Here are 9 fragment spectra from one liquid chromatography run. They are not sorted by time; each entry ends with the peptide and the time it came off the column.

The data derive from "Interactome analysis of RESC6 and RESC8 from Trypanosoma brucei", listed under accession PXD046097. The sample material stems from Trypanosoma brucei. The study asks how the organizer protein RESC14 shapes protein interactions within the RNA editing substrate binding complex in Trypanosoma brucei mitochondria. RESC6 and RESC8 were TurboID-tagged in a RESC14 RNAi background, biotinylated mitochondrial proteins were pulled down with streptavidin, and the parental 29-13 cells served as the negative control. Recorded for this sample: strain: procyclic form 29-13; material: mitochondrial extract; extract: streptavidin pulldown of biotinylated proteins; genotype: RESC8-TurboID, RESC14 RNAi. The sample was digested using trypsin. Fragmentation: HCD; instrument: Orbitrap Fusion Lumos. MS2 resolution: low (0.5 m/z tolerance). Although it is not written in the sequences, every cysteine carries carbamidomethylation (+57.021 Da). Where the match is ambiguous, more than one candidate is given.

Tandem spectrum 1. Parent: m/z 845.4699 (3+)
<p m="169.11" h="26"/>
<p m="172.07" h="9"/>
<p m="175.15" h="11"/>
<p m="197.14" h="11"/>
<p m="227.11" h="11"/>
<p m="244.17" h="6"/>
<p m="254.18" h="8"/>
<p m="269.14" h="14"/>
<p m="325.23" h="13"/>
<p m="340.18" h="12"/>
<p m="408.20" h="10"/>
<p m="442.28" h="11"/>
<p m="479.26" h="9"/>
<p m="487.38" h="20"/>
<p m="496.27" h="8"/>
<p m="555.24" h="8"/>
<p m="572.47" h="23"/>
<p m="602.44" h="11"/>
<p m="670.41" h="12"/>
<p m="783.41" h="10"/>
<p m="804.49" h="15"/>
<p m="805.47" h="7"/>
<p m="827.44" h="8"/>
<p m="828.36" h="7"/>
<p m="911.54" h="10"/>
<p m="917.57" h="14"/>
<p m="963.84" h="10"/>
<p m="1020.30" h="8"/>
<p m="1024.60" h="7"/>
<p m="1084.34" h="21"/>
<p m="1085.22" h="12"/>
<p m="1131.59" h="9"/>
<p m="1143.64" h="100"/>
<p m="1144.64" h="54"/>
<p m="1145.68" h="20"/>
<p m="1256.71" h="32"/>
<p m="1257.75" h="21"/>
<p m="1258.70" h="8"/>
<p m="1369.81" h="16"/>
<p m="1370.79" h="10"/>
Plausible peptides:
#1 GNPVGAIAEIDKILPEISDDALKR (confidence 99%)
Annotated peaks:
<p m="169.11" h="26"/> ?
<p m="172.07" h="9"/> b2
<p m="175.15" h="11"/> y1
<p m="197.14" h="11"/> ?
<p m="227.11" h="11"/> ?
<p m="244.17" h="6"/> y4(2+)
<p m="254.18" h="8"/> ?
<p m="269.14" h="14"/> b3
<p m="325.23" h="13"/> ?
<p m="340.18" h="12"/> ?
<p m="408.20" h="10"/> b5-NH3
<p m="442.28" h="11"/> ?
<p m="479.26" h="9"/> b6-NH3
<p m="487.38" h="20"/> y4
<p m="496.27" h="8"/> b6
<p m="555.24" h="8"/> ?
<p m="572.47" h="23"/> y10(2+)
<p m="602.44" h="11"/> y5
<p m="670.41" h="12"/> ?
<p m="783.41" h="10"/> ?
<p m="804.49" h="15"/> y7
<p m="805.47" h="7"/> y7 13C
<p m="827.44" h="8"/> ?
<p m="828.36" h="7"/> ?
<p m="911.54" h="10"/> ?
<p m="917.57" h="14"/> y8
<p m="963.84" h="10"/> y17(2+)
<p m="1020.30" h="8"/> y18(2+)
<p m="1024.60" h="7"/> b20(2+)
<p m="1084.34" h="21"/> y20(2+)
<p m="1085.22" h="12"/> ?
<p m="1131.59" h="9"/> ?
<p m="1143.64" h="100"/> y10
<p m="1144.64" h="54"/> y10 13C
<p m="1145.68" h="20"/> ?
<p m="1256.71" h="32"/> y11
<p m="1257.75" h="21"/> y11 13C
<p m="1258.70" h="8"/> ?
<p m="1369.81" h="16"/> y12
<p m="1370.79" h="10"/> y12 13C
RT (min): 73.8

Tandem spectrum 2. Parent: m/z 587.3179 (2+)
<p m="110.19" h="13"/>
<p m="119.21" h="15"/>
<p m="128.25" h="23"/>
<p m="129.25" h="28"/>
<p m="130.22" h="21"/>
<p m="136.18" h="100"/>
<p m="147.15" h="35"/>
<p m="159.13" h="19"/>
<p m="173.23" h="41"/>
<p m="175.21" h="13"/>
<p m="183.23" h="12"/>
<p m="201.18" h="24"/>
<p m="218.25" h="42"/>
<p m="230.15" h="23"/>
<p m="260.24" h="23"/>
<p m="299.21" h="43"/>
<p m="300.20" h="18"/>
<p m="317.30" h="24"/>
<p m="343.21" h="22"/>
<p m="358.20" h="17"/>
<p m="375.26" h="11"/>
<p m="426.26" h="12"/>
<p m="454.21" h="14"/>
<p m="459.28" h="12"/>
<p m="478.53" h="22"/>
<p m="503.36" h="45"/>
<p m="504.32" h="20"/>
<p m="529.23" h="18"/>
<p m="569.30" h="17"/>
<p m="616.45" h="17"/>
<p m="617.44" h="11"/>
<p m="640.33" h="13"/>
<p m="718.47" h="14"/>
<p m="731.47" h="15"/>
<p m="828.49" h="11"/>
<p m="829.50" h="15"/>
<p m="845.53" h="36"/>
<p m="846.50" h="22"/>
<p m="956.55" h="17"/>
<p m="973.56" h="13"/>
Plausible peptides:
#1 VTQNDIWVAK (confidence 99%)
Annotated peaks:
<p m="110.19" h="13"/> ?
<p m="119.21" h="15"/> ?
<p m="128.25" h="23"/> ?
<p m="129.25" h="28"/> y1-H2O
<p m="130.22" h="21"/> ?
<p m="136.18" h="100"/> ?
<p m="147.15" h="35"/> y1
<p m="159.13" h="19"/> immonium W
<p m="173.23" h="41"/> a2
<p m="175.21" h="13"/> ?
<p m="183.23" h="12"/> b2-H2O
<p m="201.18" h="24"/> b2
<p m="218.25" h="42"/> y2
<p m="230.15" h="23"/> ?
<p m="260.24" h="23"/> ?
<p m="299.21" h="43"/> y3-H2O
<p m="300.20" h="18"/> ?
<p m="317.30" h="24"/> y3
<p m="343.21" h="22"/> ?
<p m="358.20" h="17"/> ?
<p m="375.26" h="11"/> ?
<p m="426.26" h="12"/> b4-NH3
<p m="454.21" h="14"/> ?
<p m="459.28" h="12"/> ?
<p m="478.53" h="22"/> ?
<p m="503.36" h="45"/> y4
<p m="504.32" h="20"/> y4 13C
<p m="529.23" h="18"/> ?
<p m="569.30" h="17"/> ?
<p m="616.45" h="17"/> y5
<p m="617.44" h="11"/> ?
<p m="640.33" h="13"/> ?
<p m="718.47" h="14"/> ?
<p m="731.47" h="15"/> y6
<p m="828.49" h="11"/> y7-NH3
<p m="829.50" h="15"/> a7
<p m="845.53" h="36"/> y7
<p m="846.50" h="22"/> y7 13C
<p m="956.55" h="17"/> b8
<p m="973.56" h="13"/> y8
RT (min): 40.4

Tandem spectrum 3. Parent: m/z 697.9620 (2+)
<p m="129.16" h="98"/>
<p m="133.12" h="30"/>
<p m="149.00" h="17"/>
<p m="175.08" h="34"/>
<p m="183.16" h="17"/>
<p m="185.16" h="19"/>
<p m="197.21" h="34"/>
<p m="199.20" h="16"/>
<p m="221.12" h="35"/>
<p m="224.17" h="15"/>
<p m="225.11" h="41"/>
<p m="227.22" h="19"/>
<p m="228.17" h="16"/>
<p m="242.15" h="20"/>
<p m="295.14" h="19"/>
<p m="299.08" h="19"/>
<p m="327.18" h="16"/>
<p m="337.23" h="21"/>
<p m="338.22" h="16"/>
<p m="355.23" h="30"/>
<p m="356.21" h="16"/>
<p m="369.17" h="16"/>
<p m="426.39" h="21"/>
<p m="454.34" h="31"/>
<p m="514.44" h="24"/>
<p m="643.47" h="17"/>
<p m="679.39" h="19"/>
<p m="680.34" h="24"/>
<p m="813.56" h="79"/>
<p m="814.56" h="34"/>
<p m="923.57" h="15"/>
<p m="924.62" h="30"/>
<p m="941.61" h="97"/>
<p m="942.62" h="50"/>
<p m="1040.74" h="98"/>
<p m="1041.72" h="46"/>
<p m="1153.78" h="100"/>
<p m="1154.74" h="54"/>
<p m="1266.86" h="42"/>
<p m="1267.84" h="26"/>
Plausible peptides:
#1 KLLVQGLEIILR (confidence 99%)
Annotated peaks:
<p m="129.16" h="98"/> ?
<p m="133.12" h="30"/> ?
<p m="149.00" h="17"/> ?
<p m="175.08" h="34"/> y1
<p m="183.16" h="17"/> ?
<p m="185.16" h="19"/> ?
<p m="197.21" h="34"/> ?
<p m="199.20" h="16"/> ?
<p m="221.12" h="35"/> ?
<p m="224.17" h="15"/> b2-H2O
<p m="225.11" h="41"/> b2-NH3
<p m="227.22" h="19"/> ?
<p m="228.17" h="16"/> ?
<p m="242.15" h="20"/> b2
<p m="295.14" h="19"/> ?
<p m="299.08" h="19"/> ?
<p m="327.18" h="16"/> a3
<p m="337.23" h="21"/> b3-H2O
<p m="338.22" h="16"/> ?
<p m="355.23" h="30"/> b3
<p m="356.21" h="16"/> ?
<p m="369.17" h="16"/> ?
<p m="426.39" h="21"/> a4
<p m="454.34" h="31"/> b4
<p m="514.44" h="24"/> y4
<p m="643.47" h="17"/> y5
<p m="679.39" h="19"/> ?
<p m="680.34" h="24"/> ?
<p m="813.56" h="79"/> y7
<p m="814.56" h="34"/> y7 13C
<p m="923.57" h="15"/> y8-H2O
<p m="924.62" h="30"/> y8-NH3
<p m="941.61" h="97"/> y8
<p m="942.62" h="50"/> y8 13C
<p m="1040.74" h="98"/> y9
<p m="1041.72" h="46"/> y9 13C
<p m="1153.78" h="100"/> y10
<p m="1154.74" h="54"/> y10 13C
<p m="1266.86" h="42"/> y11
<p m="1267.84" h="26"/> y11 13C
RT (min): 64.3

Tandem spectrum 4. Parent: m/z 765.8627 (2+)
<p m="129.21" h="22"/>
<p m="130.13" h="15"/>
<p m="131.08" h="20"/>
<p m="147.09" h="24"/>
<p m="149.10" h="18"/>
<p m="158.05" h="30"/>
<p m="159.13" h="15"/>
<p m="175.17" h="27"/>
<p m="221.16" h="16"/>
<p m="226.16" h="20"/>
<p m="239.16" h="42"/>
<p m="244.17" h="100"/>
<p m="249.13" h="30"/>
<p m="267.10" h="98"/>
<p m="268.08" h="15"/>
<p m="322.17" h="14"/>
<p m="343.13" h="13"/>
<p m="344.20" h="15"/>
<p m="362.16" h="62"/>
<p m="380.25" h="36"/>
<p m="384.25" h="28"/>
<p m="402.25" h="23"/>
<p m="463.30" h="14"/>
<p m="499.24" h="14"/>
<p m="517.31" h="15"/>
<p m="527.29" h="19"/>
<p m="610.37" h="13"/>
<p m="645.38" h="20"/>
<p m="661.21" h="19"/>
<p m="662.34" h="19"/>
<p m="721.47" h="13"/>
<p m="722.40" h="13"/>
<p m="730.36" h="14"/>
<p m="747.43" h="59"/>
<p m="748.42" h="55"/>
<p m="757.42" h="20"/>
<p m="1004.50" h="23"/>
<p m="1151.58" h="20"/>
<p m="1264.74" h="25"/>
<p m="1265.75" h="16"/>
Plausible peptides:
#1 HELFTEEGADGTPK (confidence 99%)
Annotated peaks:
<p m="129.21" h="22"/> y1-H2O
<p m="130.13" h="15"/> ?
<p m="131.08" h="20"/> ?
<p m="147.09" h="24"/> y1
<p m="149.10" h="18"/> ?
<p m="158.05" h="30"/> ?
<p m="159.13" h="15"/> ?
<p m="175.17" h="27"/> ?
<p m="221.16" h="16"/> ?
<p m="226.16" h="20"/> y2-H2O
<p m="239.16" h="42"/> a2
<p m="244.17" h="100"/> y2
<p m="249.13" h="30"/> b2-H2O
<p m="267.10" h="98"/> b2
<p m="268.08" h="15"/> ?
<p m="322.17" h="14"/> ?
<p m="343.13" h="13"/> ?
<p m="344.20" h="15"/> ?
<p m="362.16" h="62"/> b3-H2O
<p m="380.25" h="36"/> b3
<p m="384.25" h="28"/> y4-H2O
<p m="402.25" h="23"/> y4
<p m="463.30" h="14"/> ?
<p m="499.24" h="14"/> a4 or y5-H2O
<p m="517.31" h="15"/> y5
<p m="527.29" h="19"/> b4
<p m="610.37" h="13"/> b5-H2O
<p m="645.38" h="20"/> y7
<p m="661.21" h="19"/> ?
<p m="662.34" h="19"/> ?
<p m="721.47" h="13"/> ?
<p m="722.40" h="13"/> ?
<p m="730.36" h="14"/> ?
<p m="747.43" h="59"/> ?
<p m="748.42" h="55"/> ?
<p m="757.42" h="20"/> b6
<p m="1004.50" h="23"/> y10
<p m="1151.58" h="20"/> y11
<p m="1264.74" h="25"/> y12
<p m="1265.75" h="16"/> y12 13C
RT (min): 32.2

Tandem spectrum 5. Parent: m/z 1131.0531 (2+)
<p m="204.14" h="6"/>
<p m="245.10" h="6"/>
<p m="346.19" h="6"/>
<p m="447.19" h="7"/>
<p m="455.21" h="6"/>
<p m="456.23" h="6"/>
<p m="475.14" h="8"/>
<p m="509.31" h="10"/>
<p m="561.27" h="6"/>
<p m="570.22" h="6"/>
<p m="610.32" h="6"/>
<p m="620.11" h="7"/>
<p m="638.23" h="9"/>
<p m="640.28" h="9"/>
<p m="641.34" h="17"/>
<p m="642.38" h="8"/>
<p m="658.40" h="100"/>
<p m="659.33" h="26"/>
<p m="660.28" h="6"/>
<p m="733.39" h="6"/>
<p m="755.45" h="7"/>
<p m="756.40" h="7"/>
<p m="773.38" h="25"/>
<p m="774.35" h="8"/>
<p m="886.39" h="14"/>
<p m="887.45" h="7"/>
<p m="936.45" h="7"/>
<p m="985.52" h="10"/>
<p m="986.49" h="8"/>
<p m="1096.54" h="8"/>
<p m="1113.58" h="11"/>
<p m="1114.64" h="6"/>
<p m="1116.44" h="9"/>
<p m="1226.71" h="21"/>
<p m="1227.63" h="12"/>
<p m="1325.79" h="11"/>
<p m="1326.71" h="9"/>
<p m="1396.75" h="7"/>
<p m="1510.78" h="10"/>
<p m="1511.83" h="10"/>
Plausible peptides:
#1 YTEDEINAVLQVLDPNNEGK (confidence 99%)
Annotated peaks:
<p m="204.14" h="6"/> y2
<p m="245.10" h="6"/> ?
<p m="346.19" h="6"/> ?
<p m="447.19" h="7"/> y4
<p m="455.21" h="6"/> ?
<p m="456.23" h="6"/> ?
<p m="475.14" h="8"/> ?
<p m="509.31" h="10"/> b4
<p m="561.27" h="6"/> y5
<p m="570.22" h="6"/> ?
<p m="610.32" h="6"/> a5
<p m="620.11" h="7"/> b5-H2O
<p m="638.23" h="9"/> b5
<p m="640.28" h="9"/> y6-H2O
<p m="641.34" h="17"/> y6-NH3
<p m="642.38" h="8"/> y6-NH3 13C
<p m="658.40" h="100"/> y6
<p m="659.33" h="26"/> y6 13C
<p m="660.28" h="6"/> ?
<p m="733.39" h="6"/> b6-H2O
<p m="755.45" h="7"/> y7-H2O
<p m="756.40" h="7"/> ?
<p m="773.38" h="25"/> y7
<p m="774.35" h="8"/> y7 13C
<p m="886.39" h="14"/> y8
<p m="887.45" h="7"/> y8 13C
<p m="936.45" h="7"/> b8
<p m="985.52" h="10"/> y9
<p m="986.49" h="8"/> y9 13C
<p m="1096.54" h="8"/> y10-NH3
<p m="1113.58" h="11"/> y10
<p m="1114.64" h="6"/> y10 13C
<p m="1116.44" h="9"/> ?
<p m="1226.71" h="21"/> y11
<p m="1227.63" h="12"/> y11 13C
<p m="1325.79" h="11"/> y12
<p m="1326.71" h="9"/> y12 13C
<p m="1396.75" h="7"/> y13
<p m="1510.78" h="10"/> y14
<p m="1511.83" h="10"/> y14 13C
RT (min): 76.4

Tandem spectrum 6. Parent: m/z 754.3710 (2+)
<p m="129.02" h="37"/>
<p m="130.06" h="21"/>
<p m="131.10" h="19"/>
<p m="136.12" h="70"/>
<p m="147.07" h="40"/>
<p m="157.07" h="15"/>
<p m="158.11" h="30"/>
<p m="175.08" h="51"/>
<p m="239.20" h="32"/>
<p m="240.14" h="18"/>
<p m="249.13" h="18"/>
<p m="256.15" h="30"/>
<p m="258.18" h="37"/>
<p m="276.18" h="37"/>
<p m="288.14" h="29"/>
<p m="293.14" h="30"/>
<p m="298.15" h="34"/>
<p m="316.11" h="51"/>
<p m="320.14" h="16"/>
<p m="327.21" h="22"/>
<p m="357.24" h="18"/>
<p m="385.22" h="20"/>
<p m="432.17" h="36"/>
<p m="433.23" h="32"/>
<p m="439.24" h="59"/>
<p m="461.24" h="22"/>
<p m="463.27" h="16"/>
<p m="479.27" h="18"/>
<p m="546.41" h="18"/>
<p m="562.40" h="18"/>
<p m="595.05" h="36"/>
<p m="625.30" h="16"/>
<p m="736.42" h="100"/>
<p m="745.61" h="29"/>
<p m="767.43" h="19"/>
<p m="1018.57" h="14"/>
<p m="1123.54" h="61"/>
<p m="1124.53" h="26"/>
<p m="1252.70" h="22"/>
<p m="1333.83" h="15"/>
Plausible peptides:
#1 VREPCVYNVSER (confidence 99%)
Annotated peaks:
<p m="129.02" h="37"/> ?
<p m="130.06" h="21"/> ?
<p m="131.10" h="19"/> ?
<p m="136.12" h="70"/> immonium Y
<p m="147.07" h="40"/> ?
<p m="157.07" h="15"/> y1-H2O
<p m="158.11" h="30"/> y1-NH3
<p m="175.08" h="51"/> y1
<p m="239.20" h="32"/> b2-NH3
<p m="240.14" h="18"/> ?
<p m="249.13" h="18"/> ?
<p m="256.15" h="30"/> b2
<p m="258.18" h="37"/> ?
<p m="276.18" h="37"/> ?
<p m="288.14" h="29"/> ?
<p m="293.14" h="30"/> ?
<p m="298.15" h="34"/> ?
<p m="316.11" h="51"/> ?
<p m="320.14" h="16"/> ?
<p m="327.21" h="22"/> ?
<p m="357.24" h="18"/> a3
<p m="385.22" h="20"/> b3
<p m="432.17" h="36"/> ?
<p m="433.23" h="32"/> ?
<p m="439.24" h="59"/> ?
<p m="461.24" h="22"/> ?
<p m="463.27" h="16"/> ?
<p m="479.27" h="18"/> ?
<p m="546.41" h="18"/> ?
<p m="562.40" h="18"/> y9(2+)
<p m="595.05" h="36"/> ?
<p m="625.30" h="16"/> b5-NH3
<p m="736.42" h="100"/> ?
<p m="745.61" h="29"/> precursor-H2O(2+)
<p m="767.43" h="19"/> y6
<p m="1018.57" h="14"/> b8
<p m="1123.54" h="61"/> y9
<p m="1124.53" h="26"/> y9 13C
<p m="1252.70" h="22"/> y10
<p m="1333.83" h="15"/> b11
RT (min): 30.5

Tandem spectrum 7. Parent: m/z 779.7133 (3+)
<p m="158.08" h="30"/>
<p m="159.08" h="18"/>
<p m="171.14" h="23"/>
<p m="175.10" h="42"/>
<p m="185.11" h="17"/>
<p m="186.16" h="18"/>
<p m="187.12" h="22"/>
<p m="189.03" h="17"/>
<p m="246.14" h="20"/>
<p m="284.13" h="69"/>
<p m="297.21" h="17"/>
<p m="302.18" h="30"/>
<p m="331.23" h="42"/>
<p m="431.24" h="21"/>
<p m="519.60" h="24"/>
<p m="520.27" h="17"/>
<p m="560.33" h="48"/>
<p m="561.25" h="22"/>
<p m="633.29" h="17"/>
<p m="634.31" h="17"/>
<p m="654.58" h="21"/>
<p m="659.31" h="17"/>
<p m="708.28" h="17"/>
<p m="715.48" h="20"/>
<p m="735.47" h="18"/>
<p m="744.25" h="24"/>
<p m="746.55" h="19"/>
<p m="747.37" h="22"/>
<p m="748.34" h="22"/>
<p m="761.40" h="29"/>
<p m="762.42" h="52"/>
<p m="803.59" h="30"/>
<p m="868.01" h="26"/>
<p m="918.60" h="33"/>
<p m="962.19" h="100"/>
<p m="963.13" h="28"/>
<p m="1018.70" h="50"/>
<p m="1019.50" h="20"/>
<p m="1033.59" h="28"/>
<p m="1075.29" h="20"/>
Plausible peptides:
#1 STILSTELNAGPDYEHYDRR (confidence 99%)
Annotated peaks:
<p m="158.08" h="30"/> y1-NH3
<p m="159.08" h="18"/> ?
<p m="171.14" h="23"/> b2-H2O
<p m="175.10" h="42"/> y1
<p m="185.11" h="17"/> ?
<p m="186.16" h="18"/> ?
<p m="187.12" h="22"/> ?
<p m="189.03" h="17"/> b2
<p m="246.14" h="20"/> ?
<p m="284.13" h="69"/> b3-H2O
<p m="297.21" h="17"/> ?
<p m="302.18" h="30"/> b3
<p m="331.23" h="42"/> y2
<p m="431.24" h="21"/> ?
<p m="519.60" h="24"/> ?
<p m="520.27" h="17"/> ?
<p m="560.33" h="48"/> ?
<p m="561.25" h="22"/> ?
<p m="633.29" h="17"/> ?
<p m="634.31" h="17"/> ?
<p m="654.58" h="21"/> y10(2+)
<p m="659.31" h="17"/> ?
<p m="708.28" h="17"/> ?
<p m="715.48" h="20"/> ?
<p m="735.47" h="18"/> ?
<p m="744.25" h="24"/> ?
<p m="746.55" h="19"/> y5
<p m="747.37" h="22"/> ?
<p m="748.34" h="22"/> ?
<p m="761.40" h="29"/> ?
<p m="762.42" h="52"/> ?
<p m="803.59" h="30"/> y13(2+)
<p m="868.01" h="26"/> y14(2+)
<p m="918.60" h="33"/> y15(2+)
<p m="962.19" h="100"/> y16(2+)
<p m="963.13" h="28"/> ?
<p m="1018.70" h="50"/> y17(2+)
<p m="1019.50" h="20"/> ?
<p m="1033.59" h="28"/> ?
<p m="1075.29" h="20"/> y18(2+)
RT (min): 44.4

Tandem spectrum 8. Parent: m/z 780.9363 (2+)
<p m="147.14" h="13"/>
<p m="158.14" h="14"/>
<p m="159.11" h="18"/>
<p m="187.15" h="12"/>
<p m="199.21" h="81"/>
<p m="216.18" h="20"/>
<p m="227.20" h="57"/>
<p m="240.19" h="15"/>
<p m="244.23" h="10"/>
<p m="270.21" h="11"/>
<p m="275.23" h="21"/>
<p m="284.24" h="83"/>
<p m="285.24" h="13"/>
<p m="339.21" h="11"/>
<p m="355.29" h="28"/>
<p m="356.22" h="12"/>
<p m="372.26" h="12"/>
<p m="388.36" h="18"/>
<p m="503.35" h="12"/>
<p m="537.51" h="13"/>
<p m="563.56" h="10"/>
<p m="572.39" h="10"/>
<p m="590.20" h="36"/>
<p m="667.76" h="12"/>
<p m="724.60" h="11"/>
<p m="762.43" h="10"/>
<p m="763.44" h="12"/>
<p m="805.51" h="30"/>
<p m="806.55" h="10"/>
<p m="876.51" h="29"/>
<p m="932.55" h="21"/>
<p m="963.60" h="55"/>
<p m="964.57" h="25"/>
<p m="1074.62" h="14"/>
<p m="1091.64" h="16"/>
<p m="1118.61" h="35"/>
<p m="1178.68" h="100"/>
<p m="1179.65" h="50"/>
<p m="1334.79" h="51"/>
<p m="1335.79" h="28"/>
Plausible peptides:
#1 ILGVSQSASQSDIKK (confidence 99%)
Annotated peaks:
<p m="147.14" h="13"/> y1
<p m="158.14" h="14"/> ?
<p m="159.11" h="18"/> ?
<p m="187.15" h="12"/> ?
<p m="199.21" h="81"/> a2
<p m="216.18" h="20"/> ?
<p m="227.20" h="57"/> b2
<p m="240.19" h="15"/> ?
<p m="244.23" h="10"/> ?
<p m="270.21" h="11"/> ?
<p m="275.23" h="21"/> y2
<p m="284.24" h="83"/> b3
<p m="285.24" h="13"/> ?
<p m="339.21" h="11"/> ?
<p m="355.29" h="28"/> a4
<p m="356.22" h="12"/> ?
<p m="372.26" h="12"/> ?
<p m="388.36" h="18"/> y3
<p m="503.35" h="12"/> y4
<p m="537.51" h="13"/> y10-H2O(2+)
<p m="563.56" h="10"/> ?
<p m="572.39" h="10"/> y5-H2O
<p m="590.20" h="36"/> y11(2+)
<p m="667.76" h="12"/> ?
<p m="724.60" h="11"/> y14(2+)
<p m="762.43" h="10"/> ?
<p m="763.44" h="12"/> ?
<p m="805.51" h="30"/> y7
<p m="806.55" h="10"/> y7 13C
<p m="876.51" h="29"/> y8
<p m="932.55" h="21"/> ?
<p m="963.60" h="55"/> y9
<p m="964.57" h="25"/> y9 13C
<p m="1074.62" h="14"/> y10-NH3
<p m="1091.64" h="16"/> y10
<p m="1118.61" h="35"/> ?
<p m="1178.68" h="100"/> y11
<p m="1179.65" h="50"/> y11 13C
<p m="1334.79" h="51"/> y13
<p m="1335.79" h="28"/> y13 13C
RT (min): 30.6

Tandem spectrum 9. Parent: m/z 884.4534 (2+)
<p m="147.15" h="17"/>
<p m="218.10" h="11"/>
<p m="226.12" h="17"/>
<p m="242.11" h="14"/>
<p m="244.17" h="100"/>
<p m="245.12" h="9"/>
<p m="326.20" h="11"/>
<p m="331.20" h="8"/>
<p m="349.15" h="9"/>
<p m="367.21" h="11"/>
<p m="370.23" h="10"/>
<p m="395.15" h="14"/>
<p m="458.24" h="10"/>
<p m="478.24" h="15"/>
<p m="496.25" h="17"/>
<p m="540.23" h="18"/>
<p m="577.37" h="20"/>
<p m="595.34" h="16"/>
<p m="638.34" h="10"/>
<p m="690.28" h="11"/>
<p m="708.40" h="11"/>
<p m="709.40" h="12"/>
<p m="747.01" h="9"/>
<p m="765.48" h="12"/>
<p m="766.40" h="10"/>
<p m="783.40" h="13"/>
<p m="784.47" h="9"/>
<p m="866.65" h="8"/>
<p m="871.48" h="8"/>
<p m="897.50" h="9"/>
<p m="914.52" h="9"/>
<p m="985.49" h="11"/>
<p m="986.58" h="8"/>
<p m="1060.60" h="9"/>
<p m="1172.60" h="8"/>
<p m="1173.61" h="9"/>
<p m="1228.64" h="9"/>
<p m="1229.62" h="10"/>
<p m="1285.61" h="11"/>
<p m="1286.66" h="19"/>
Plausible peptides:
#1 EGAHTVLYNPIDVDPK (confidence 99%)
Annotated peaks:
<p m="147.15" h="17"/> y1
<p m="218.10" h="11"/> ?
<p m="226.12" h="17"/> y2-H2O
<p m="242.11" h="14"/> ?
<p m="244.17" h="100"/> y2
<p m="245.12" h="9"/> ?
<p m="326.20" h="11"/> ?
<p m="331.20" h="8"/> ?
<p m="349.15" h="9"/> ?
<p m="367.21" h="11"/> a4
<p m="370.23" h="10"/> ?
<p m="395.15" h="14"/> b4
<p m="458.24" h="10"/> y4
<p m="478.24" h="15"/> b5-H2O
<p m="496.25" h="17"/> b5
<p m="540.23" h="18"/> ?
<p m="577.37" h="20"/> b6-H2O
<p m="595.34" h="16"/> b6
<p m="638.34" h="10"/> ?
<p m="690.28" h="11"/> ?
<p m="708.40" h="11"/> b7
<p m="709.40" h="12"/> ?
<p m="747.01" h="9"/> ?
<p m="765.48" h="12"/> y7-H2O
<p m="766.40" h="10"/> ?
<p m="783.40" h="13"/> y7
<p m="784.47" h="9"/> ?
<p m="866.65" h="8"/> ?
<p m="871.48" h="8"/> b8
<p m="897.50" h="9"/> y8
<p m="914.52" h="9"/> ?
<p m="985.49" h="11"/> b9
<p m="986.58" h="8"/> b9 13C
<p m="1060.60" h="9"/> y9
<p m="1172.60" h="8"/> ?
<p m="1173.61" h="9"/> y10
<p m="1228.64" h="9"/> ?
<p m="1229.62" h="10"/> ?
<p m="1285.61" h="11"/> ?
<p m="1286.66" h="19"/> ?
RT (min): 47.4